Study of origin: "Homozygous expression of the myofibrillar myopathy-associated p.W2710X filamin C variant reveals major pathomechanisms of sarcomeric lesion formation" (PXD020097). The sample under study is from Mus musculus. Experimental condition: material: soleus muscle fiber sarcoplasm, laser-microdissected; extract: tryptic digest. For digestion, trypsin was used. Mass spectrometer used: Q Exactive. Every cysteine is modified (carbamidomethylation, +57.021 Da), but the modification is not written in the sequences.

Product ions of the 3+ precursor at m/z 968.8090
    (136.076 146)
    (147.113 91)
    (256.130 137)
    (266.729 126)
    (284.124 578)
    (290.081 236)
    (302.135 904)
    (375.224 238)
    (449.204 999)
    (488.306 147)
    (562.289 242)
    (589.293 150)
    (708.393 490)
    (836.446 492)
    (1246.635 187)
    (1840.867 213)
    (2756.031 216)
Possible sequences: {"(fo)-SSVFLSWTKPIYDGGCEIQGYIVEK": "toss-up"}
Measured neutral mass: 2903.405 Da
Matched peaks: 449.204: b4, 302.135: b3, 284.124: b3-H2O, 836.446: y7, 708.393: y6, 562.289: b5, 375.224: y3, 290.081: internal CE, 1840.867: y16, 488.306: y4, 136.076: Y immonium, 147.113: y1